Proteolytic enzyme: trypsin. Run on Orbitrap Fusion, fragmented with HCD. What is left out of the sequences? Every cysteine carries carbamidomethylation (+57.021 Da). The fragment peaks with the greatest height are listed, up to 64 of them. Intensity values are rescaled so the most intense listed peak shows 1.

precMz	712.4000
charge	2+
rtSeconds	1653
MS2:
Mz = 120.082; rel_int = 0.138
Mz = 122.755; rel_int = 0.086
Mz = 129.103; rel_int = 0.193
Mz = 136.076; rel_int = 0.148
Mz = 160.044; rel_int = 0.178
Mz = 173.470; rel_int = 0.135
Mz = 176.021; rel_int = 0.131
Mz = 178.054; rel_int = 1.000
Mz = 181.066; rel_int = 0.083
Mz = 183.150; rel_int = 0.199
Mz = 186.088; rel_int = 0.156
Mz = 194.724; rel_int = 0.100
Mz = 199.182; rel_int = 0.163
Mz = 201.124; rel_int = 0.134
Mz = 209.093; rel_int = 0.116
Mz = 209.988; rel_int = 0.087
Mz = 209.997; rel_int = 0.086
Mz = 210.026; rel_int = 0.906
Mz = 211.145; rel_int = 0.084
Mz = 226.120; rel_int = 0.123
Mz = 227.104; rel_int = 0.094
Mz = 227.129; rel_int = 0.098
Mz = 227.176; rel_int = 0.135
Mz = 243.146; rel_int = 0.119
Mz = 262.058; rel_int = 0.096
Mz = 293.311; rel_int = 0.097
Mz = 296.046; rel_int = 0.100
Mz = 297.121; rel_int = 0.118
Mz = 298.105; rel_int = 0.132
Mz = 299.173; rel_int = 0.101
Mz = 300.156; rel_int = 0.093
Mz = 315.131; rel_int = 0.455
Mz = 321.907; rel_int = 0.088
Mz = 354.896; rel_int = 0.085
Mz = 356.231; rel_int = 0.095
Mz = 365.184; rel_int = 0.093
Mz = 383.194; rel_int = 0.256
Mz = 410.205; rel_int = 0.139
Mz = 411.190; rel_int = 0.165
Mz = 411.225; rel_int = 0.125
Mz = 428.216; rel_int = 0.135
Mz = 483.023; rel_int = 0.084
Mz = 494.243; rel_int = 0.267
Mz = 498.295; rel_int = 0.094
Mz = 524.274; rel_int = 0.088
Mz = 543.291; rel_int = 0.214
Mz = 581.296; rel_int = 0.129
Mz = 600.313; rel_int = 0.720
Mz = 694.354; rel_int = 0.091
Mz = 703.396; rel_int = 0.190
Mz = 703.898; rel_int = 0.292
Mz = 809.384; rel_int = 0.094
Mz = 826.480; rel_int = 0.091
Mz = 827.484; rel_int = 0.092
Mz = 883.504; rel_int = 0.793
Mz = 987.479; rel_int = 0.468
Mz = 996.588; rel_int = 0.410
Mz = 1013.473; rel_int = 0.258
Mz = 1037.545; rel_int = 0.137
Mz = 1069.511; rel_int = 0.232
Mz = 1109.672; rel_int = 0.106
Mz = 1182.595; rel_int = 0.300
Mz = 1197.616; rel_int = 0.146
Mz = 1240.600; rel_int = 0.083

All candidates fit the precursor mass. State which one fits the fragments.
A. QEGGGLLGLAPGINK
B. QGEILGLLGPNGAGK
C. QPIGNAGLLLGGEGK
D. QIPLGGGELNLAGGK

Option B: QGEILGLLGPNGAGK. How many b and y ions match? 2 for A, 9 for B, 3 for C and 1 for D.

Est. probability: 99%
Labelled peaks: 883.504 = y10, 600.313 = y7, 315.131 = b3, 996.588 = y11, 703.898 = p-18(2+) 13C, 543.291 = y6, 129.103 = y1-18, 703.396 = p-18(2+), 411.190 = b4-17, 186.088 = b2, 410.205 = b4-18, 428.216 = b4, 298.105 = b3-17, 581.296 = b6-17, 297.121 = b3-18, 1109.672 = y12, 300.156 = internal GEI, 827.484 = y9 13C, 826.480 = y9, 524.274 = b5-17